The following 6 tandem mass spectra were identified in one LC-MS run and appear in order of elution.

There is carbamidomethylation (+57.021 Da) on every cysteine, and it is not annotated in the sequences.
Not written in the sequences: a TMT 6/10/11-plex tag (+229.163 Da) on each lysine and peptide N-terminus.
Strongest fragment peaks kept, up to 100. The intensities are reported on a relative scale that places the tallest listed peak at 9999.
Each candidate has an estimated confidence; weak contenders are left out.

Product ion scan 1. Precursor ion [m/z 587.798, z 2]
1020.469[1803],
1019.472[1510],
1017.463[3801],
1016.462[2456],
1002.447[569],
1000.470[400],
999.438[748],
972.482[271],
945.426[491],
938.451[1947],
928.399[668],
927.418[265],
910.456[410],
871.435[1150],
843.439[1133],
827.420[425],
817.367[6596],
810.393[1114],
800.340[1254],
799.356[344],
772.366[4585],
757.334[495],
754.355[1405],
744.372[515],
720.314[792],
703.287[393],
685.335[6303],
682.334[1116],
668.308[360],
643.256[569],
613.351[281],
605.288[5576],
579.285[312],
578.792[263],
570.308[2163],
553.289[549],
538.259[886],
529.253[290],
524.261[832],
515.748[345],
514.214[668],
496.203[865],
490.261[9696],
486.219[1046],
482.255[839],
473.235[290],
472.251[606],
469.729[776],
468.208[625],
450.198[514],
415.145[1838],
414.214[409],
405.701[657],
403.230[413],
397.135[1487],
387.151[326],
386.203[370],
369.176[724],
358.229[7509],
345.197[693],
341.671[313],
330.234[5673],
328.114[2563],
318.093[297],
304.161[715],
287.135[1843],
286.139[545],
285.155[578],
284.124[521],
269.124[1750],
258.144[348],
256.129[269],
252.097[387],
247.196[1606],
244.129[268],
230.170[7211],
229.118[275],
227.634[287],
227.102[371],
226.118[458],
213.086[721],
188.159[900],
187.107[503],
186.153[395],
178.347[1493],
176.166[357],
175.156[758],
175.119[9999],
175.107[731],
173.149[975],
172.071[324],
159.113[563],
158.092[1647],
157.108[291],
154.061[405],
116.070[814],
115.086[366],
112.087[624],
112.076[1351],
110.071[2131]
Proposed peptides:
1) QPDDSVER (0.99)
Modifications: only the fixed ones
Calculated mass: 1173.5829 Da
Bonds covered: 7 of 7
Organism: Homo sapiens
Matched peaks: 112.087: imm. R-NH3, 157.108: y1-H2O+, 158.092: y1-NH3+, 159.113: int(SV-CO), 175.119: y1+, 187.107: int(SV), 213.086: int(PD), 229.118: int(VE), 230.170: cleaved tag, 287.135: y2-NH3+, 304.161: y2+, 318.093: int(DDS), 328.114: int(PDD), 330.234: a1+, 358.229: b1+, 386.203: y3-NH3+, 403.230: y3+, 415.145: int(PDDS), 472.251: y4-H2O+, 473.235: y4-NH3+, 490.261: y4+, 514.214: int(PDDSV), 570.308: b3+, 578.792: prec-H2O++, 579.285: prec-NH3++, 605.288: y5+, 643.256: int(PDDSVE), 668.308: b4-NH3+, 685.335: b4+, 703.287: y6-NH3+, 720.314: y6+, 744.372: a5+, 754.355: b5-H2O+, 772.366: b5+, 799.356: y7-H2O+, 800.340: y7-NH3+, 817.367: y7+, 843.439: a6+, 871.435: b6+, 972.482: a7+, 1000.470: b7+

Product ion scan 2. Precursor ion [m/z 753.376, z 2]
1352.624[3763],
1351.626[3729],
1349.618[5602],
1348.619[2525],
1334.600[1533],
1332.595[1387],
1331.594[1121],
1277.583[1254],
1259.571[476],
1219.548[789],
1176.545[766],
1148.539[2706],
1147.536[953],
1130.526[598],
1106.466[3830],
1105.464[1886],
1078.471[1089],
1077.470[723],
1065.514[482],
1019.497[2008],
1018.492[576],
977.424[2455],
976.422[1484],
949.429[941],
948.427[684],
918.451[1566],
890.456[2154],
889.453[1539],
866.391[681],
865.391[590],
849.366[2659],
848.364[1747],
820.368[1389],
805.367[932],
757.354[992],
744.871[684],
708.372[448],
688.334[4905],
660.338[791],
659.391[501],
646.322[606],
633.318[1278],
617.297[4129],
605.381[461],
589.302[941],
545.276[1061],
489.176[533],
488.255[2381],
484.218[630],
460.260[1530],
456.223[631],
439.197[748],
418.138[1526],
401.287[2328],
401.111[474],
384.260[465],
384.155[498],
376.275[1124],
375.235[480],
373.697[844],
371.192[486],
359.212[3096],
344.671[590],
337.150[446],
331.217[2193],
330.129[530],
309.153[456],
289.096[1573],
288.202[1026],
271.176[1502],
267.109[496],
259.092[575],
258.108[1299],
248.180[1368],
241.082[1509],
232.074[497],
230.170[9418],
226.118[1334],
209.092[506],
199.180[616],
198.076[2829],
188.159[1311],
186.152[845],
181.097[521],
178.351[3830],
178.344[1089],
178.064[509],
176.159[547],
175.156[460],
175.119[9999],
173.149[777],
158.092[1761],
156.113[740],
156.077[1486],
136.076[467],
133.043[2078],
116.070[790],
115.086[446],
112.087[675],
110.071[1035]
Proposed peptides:
1) EEEACQELLR (0.99)
Modifications: only the fixed ones
Calculated mass: 1504.7394 Da
Bonds covered: 9 of 9
Organism: Homo sapiens
Matched peaks: 112.087: imm. R-NH3, 133.043: imm. C(cam), 158.092: y1-NH3+, 175.119: y1+, 230.170: cleaved tag, 271.176: y2-NH3+, 288.202: y2+, 330.129: int(EEA), 331.217: a1+, 359.212: b1+, 371.192: int(QEL), 384.260: y3-NH3+, 401.287: y3+, 418.138: int(CQE), 460.260: a2+, 488.255: b2+, 489.176: int(EACQ), 589.302: a3+, 617.297: b3+, 660.338: a4+, 688.334: b4+, 820.368: a5+, 848.364: b5+, 889.453: y7+, 948.427: a6+, 976.422: b6+, 1018.492: y8+, 1077.470: a7+, 1105.464: b7+, 1147.536: y9+

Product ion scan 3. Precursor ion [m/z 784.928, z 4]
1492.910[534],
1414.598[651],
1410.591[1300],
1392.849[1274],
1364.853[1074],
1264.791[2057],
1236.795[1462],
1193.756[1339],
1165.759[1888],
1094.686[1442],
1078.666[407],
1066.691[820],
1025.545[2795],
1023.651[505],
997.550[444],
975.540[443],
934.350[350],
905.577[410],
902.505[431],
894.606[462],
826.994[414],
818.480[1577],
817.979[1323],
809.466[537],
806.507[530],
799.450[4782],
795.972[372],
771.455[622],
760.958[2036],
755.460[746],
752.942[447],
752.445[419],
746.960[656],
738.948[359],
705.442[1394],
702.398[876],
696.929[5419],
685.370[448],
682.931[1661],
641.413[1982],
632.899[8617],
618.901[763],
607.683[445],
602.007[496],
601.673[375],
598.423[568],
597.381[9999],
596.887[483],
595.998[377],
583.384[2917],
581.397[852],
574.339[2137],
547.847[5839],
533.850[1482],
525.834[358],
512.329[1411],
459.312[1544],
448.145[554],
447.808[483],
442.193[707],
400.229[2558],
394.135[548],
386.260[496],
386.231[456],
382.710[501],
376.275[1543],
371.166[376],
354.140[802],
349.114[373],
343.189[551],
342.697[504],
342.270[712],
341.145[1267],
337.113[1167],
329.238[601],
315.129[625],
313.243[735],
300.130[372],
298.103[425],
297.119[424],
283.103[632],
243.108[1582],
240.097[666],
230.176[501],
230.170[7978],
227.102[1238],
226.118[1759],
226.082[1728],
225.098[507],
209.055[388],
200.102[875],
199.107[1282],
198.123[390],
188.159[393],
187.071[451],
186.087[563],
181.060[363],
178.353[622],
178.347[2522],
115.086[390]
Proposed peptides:
1) VLRPQVTAVAQQNQGEVPEPQDM[Oxidation]K (0.90)
Modifications: oxidation on M23
Calculated mass: 3135.6752 Da
Bonds covered: 10 of 23
Organism: Homo sapiens
Matched peaks: 230.170: cleaved tag, 297.119: int(QGE-H2O), 300.130: int(NQG), 315.129: int(QGE), 329.238: b1+, 341.145: int(PQD), 371.166: int(QQN), 376.275: y1+, 459.312: y2-CH4SO+, 512.329: b7++, 547.847: b8++, 574.339: y3-CH4SO+, 581.397: b3-NH3+, 597.381: b9++, 598.423: b3+, 632.899: b10++, 696.929: b11++, 702.398: y4-CH4SO+, 752.445: b12-NH3++, 752.942: b12-NH3++ 13C, 760.958: b12++, 799.450: y5-CH4SO+, 806.507: b5-NH3+, 809.466: b13-NH3++, 817.979: b13++, 818.480: b13++ 13C, 905.577: b6-NH3+, 1023.651: b7+, 1025.545: y7-CH4SO+, 1066.691: a8+, 1094.686: b8+, 1165.759: a9+, 1193.756: b9+, 1236.795: a10+, 1264.791: b10+, 1364.853: a11+, 1392.849: b11+

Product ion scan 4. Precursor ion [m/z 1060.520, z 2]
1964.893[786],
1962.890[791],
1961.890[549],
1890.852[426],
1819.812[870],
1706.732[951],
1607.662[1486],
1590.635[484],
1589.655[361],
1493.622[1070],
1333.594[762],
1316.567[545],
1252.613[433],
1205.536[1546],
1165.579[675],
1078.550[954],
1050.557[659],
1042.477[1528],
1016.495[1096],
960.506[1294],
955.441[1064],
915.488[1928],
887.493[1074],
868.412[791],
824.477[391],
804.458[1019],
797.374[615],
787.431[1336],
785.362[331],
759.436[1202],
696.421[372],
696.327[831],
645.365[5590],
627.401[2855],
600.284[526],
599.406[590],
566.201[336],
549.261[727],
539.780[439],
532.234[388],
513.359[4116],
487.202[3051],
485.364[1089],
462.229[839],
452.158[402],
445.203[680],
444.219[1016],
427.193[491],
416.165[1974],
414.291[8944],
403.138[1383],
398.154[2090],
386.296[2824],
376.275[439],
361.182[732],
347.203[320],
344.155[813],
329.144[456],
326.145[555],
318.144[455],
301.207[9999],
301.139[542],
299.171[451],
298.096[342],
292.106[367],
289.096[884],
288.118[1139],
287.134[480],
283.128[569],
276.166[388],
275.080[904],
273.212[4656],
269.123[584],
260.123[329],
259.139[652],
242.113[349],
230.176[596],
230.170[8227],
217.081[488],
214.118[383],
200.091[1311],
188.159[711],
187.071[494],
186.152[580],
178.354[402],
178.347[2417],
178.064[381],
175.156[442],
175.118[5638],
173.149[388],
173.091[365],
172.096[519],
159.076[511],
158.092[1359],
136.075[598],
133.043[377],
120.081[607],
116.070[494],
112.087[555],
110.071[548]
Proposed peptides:
1) ALVNCQYSSATFSTGER (0.99)
Modifications: only the fixed ones
Calculated mass: 2119.0207 Da
Bonds covered: 15 of 16
Matched peaks: 112.087: imm. R-NH3, 120.081: imm. F, 133.043: imm. C(cam), 136.075: imm. Y, 158.092: y1-NH3+, 159.076: int(SA), 173.091: int(AT), 175.118: y1+, 187.071: int(GE), 214.118: int(VN), 230.170: cleaved tag, 242.113: int(SAT-H2O), 260.123: int(SAT), 273.212: a1+, 275.080: int(NC), 287.134: y2-NH3+, 288.118: int(TGE), 289.096: int(CQ), 301.207: b1+, 344.155: y3-NH3+, 361.182: y3+, 386.296: a2+, 403.138: int(NCQ), 414.291: b2+, 444.219: y4-H2O+, 445.203: y4-NH3+, 452.158: int(CQY), 462.229: y4+, 485.364: a3+, 513.359: b3+, 532.234: y5-NH3+, 549.261: y5+, 566.201: int(NCQY), 599.406: a4+, 627.401: b4+, 696.327: y6+, 759.436: a5+, 787.431: b5+, 797.374: y7+, 868.412: y8+, 887.493: a6+, 915.488: b6+, 955.441: y9+, 1042.477: y10+, 1050.557: a7+, 1078.550: b7+, 1165.579: b8+, 1205.536: y11+, 1252.613: b9+, 1316.567: y12-NH3+, 1333.594: y12+, 1493.622: y13+, 1589.655: y14-H2O+, 1590.635: y14-NH3+, 1607.662: y14+, 1706.732: y15+, 1819.812: y16+

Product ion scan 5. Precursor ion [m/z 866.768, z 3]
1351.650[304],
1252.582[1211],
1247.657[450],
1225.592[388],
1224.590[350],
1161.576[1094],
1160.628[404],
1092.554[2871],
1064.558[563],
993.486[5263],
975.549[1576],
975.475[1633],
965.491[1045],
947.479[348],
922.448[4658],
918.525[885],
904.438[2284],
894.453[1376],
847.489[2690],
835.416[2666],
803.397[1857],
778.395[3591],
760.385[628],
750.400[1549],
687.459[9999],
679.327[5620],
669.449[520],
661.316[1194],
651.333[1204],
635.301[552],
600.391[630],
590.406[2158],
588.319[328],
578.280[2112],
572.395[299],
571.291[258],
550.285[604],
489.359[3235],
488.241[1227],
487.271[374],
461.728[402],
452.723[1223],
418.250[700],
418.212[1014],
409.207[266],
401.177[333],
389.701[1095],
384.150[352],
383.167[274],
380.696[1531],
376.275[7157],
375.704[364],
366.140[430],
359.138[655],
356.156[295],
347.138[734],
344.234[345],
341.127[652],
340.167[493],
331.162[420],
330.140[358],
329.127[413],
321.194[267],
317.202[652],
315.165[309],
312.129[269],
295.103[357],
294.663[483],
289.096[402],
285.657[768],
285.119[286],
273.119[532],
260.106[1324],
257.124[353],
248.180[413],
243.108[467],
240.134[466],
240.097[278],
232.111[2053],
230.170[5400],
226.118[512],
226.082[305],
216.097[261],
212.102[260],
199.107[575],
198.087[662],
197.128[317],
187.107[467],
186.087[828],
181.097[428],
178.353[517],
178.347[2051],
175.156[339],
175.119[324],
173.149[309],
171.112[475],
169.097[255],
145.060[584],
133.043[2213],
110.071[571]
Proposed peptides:
1) STCTVGSAVCVSGQGACPTIK (0.90)
Modifications: only the fixed ones
Calculated mass: 2597.3017 Da
Bonds covered: 19 of 20
Matched peaks: 133.043: imm. C(cam), 145.060: int(GS), 169.097: int(VS-H2O), 171.112: int(AV), 181.097: int(PT-H2O), 186.087: int(GQ), 187.107: int(VS), 198.087: int(GSA-H2O), 199.107: int(PT), 216.097: int(GSA), 230.170: cleaved tag, 232.111: int(VC-CO), 243.108: int(GQG), 257.124: int(QGA), 260.106: int(VC), 273.119: int(SGQ), 289.096: int(GAC), 315.165: int(VGSA), 317.202: b1+, 329.127: int(ACP), 330.140: int(SGQG), 341.127: int(CPT-H2O), 344.234: y4++, 347.138: int(CVS), 359.138: int(CPT), 376.275: y1+, 418.250: b2+, 489.359: y2+, 550.285: a3+, 572.395: y3-H2O+, 578.280: b3+, 590.406: y3+, 651.333: a4+, 661.316: b4-H2O+, 669.449: y4-H2O+, 679.327: b4+, 687.459: y4+, 750.400: a5+, 760.385: b5-H2O+, 778.395: b5+, 835.416: b6+, 847.489: y5+, 894.453: a7+, 904.438: b7-H2O+, 918.525: y6+, 922.448: b7+, 965.491: a8+, 975.475: b8-H2O+, 975.549: y7+, 993.486: b8+, 1064.558: a9+, 1092.554: b9+, 1160.628: y9+, 1224.590: a10+, 1225.592: a10+ 13C, 1247.657: y10+, 1252.582: b10+, 1351.650: b11+

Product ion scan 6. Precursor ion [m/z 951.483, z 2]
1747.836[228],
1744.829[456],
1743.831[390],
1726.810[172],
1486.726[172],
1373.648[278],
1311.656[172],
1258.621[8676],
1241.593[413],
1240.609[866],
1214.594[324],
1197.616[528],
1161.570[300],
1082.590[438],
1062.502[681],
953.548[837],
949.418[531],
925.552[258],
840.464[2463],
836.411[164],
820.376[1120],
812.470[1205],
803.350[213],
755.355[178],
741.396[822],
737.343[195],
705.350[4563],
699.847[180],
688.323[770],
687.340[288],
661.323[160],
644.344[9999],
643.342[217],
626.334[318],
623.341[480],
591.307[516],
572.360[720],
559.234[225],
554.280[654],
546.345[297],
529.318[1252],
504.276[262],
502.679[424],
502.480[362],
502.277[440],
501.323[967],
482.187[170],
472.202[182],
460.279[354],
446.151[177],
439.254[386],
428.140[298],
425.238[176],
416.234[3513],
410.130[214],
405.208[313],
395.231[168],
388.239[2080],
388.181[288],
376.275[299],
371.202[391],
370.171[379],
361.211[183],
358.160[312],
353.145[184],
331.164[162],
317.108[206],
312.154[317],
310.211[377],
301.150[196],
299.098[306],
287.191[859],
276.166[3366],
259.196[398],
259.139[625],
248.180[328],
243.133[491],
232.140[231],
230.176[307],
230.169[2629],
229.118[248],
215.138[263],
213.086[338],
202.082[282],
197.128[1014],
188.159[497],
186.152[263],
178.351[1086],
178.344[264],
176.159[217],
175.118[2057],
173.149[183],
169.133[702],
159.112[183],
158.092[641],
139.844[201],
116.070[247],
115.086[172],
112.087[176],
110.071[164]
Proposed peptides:
1) GELDPVLEDNSVETR (0.99)
Modifications: only the fixed ones
Calculated mass: 1900.9581 Da
Bonds covered: 14 of 14
Organism: Mus musculus
Matched peaks: 112.087: imm. R-NH3, 158.092: y1-NH3+, 169.133: int(PV-CO), 175.118: y1+, 197.128: int(PV), 202.082: int(NS), 213.086: int(DP), 215.138: int(EL-CO), 229.118: int(LD), 230.169: cleaved tag, 243.133: int(EL), 259.139: y2-NH3+, 259.196: a1+, 276.166: y2+, 287.191: b1+, 299.098: int(DNS-H2O), 301.150: int(NSV), 310.211: int(PVL), 312.154: int(DPV), 317.108: int(DNS), 358.160: int(ELD), 388.181: y3-NH3+, 388.239: a2+, 405.208: y3+, 416.234: b2+, 425.238: int(LDPV), 439.254: int(PVLE), 446.151: int(EDNS), 472.202: int(LEDN), 501.323: a3+, 504.276: y4+, 529.318: b3+, 554.280: int(PVLED), 591.307: y5+, 626.334: b4-H2O+, 644.344: b4+, 688.323: y6-NH3+, 705.350: y6+, 741.396: b5+, 803.350: y7-NH3+, 812.470: a6+, 820.376: y7+, 840.464: b6+, 925.552: a7+, 949.418: y8+, 953.548: b7+, 1062.502: y9+, 1082.590: b8+, 1161.570: y10+, 1197.616: b9+, 1240.609: y11-H2O+, 1241.593: y11-NH3+, 1258.621: y11+, 1311.656: b10+, 1373.648: y12+, 1486.726: y13+

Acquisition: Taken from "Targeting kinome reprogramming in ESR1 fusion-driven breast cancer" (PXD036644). The study covers Homo sapiens and Mus musculus. Cryo-pulverized tumors lysed in 8M urea, LysC/trypsin digested, TMT11 labelled, high-pH RP fractionated (96 to 25 fractions); Fe-NTA phosphopeptide enrichment; Easy-nLC 1200 with Orbitrap Fusion Lumos, HCD. Recorded for this sample: material: patient-derived xenograft tumor; clinical group: ER-positive breast cancer; fraction: 04. Digest: trypsin. The data were collected using HCD fragmentation.